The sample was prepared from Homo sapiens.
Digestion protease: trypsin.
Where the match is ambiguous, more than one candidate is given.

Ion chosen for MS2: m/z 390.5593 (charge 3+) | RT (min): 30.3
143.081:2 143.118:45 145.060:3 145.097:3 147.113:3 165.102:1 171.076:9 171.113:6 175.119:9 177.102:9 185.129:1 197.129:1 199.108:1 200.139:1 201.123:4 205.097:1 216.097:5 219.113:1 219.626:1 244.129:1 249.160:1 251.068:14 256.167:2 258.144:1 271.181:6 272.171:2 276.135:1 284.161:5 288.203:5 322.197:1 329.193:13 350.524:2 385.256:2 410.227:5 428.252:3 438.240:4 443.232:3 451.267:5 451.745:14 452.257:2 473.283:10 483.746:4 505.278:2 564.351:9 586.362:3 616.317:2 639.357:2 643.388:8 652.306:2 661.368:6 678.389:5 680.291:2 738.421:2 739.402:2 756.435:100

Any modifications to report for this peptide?
No, nothing to report.

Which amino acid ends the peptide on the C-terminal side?
That is arginine (R).

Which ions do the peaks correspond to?
143.118 a2, 171.113 b2, 175.119 y1, 271.181 y4++, 272.171 y2, 385.256 y3, 639.357 y5-NH3

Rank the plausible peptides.
VALTEDRLPR
ID confidence: 98%

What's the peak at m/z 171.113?
It is b2 at m/z 171.113: the first 2 residues (VA), charge 1+.